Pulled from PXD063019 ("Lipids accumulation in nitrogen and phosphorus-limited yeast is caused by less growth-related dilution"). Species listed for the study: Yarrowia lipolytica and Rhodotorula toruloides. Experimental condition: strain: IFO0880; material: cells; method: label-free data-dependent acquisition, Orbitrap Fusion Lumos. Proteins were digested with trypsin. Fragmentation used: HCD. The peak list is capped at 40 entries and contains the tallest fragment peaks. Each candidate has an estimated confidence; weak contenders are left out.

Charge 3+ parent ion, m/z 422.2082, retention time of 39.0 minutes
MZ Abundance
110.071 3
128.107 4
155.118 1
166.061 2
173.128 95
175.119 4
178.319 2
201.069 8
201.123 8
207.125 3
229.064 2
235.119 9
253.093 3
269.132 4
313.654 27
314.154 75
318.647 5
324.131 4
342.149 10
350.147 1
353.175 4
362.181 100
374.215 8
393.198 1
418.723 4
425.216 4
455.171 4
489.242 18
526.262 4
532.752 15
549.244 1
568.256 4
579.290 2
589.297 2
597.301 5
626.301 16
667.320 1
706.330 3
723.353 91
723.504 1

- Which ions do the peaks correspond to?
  {"175.12": "y1 +R", "374.22": "y3 +QA", "489.24": "y4 +D", "626.30": "y5 +H", "313.65": "y5^2", "723.35": "y6 +P", "362.18": "y6^2", "418.72": "y7^2 +I", "532.75": "y8^2 +C[Nethylmaleimide]", "589.30": "y9^2 +L", "393.20": "y9^3", "201.12": "b2 +SL", "706.33": "y6-NH3", "353.18": "y6-H2O^2", "173.13": "a2", "207.13": "int. PH-CO", "235.12": "int. PH", "253.09": "int. HD", "314.15": "int. LC[Nethylmaleimide]-CO", "342.15": "int. LC[Nethylmaleimide]", "350.15": "int. PHD", "549.24": "int. PHDQA", "110.07": "immonium H"}

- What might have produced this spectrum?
  SLC[Nethylmaleimide]IPHDQAR, 0.99